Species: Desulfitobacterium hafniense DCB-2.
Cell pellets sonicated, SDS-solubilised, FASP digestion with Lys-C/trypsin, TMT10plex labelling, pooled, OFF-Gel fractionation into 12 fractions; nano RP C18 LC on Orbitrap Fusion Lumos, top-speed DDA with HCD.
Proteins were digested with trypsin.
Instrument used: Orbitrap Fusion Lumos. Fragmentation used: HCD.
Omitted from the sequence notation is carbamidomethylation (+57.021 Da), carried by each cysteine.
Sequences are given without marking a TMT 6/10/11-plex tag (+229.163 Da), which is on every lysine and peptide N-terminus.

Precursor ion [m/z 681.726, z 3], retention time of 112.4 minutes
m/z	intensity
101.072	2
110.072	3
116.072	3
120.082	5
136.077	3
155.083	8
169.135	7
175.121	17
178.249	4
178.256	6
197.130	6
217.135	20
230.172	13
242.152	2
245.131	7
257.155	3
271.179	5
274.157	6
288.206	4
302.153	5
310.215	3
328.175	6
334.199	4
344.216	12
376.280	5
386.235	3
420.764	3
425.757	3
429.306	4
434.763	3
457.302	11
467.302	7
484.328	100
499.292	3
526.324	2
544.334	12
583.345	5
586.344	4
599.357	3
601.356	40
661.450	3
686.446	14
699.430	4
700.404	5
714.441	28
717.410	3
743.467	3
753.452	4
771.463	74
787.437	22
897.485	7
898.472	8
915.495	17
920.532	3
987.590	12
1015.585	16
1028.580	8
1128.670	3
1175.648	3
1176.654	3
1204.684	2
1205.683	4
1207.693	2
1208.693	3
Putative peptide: NLSGLGPFLQSTDPVLR
P(correct): 99%
Modified residues: only the fixed ones
Intensity explained: 86%
Bond coverage: 15 of 16
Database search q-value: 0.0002
Protein's organism: Desulfitobacterium hafniense
Neutral mass: 2042.156 Da
Residues the ladder does not order: P14-V15
Ions assigned: 175.121 -> y1, 288.206 -> y2, 484.328 -> y4, 599.357 -> y5, 700.404 -> y6, 787.437 -> y7, 915.495 -> y8, 1028.580 -> y9, 1175.648 -> y10, 344.216 -> b1, 457.302 -> b2, 544.334 -> b3, 601.356 -> b4, 714.441 -> b5, 771.463 -> b6, 1015.585 -> b8, 1128.670 -> b9, 271.179 -> y2-NH3, 467.302 -> y4-NH3, 897.485 -> y8-H2O, 898.472 -> y8-NH3, 526.324 -> b3-H2O, 583.345 -> b4-H2O, 753.452 -> b6-H2O, 429.306 -> a2, 686.446 -> a5, 743.467 -> a6, 987.590 -> a8, 155.083 -> int GP, 169.135 -> int PV-CO, 197.130 -> int PV, 217.135 -> int PF-CO, 242.152 -> int LQ, 245.131 -> int PF, 302.153 -> int GPF, 310.215 -> int PVL, 101.072 -> imm Q, 120.082 -> imm F, 230.172 -> tag ion, 1176.654 -> y10 isotope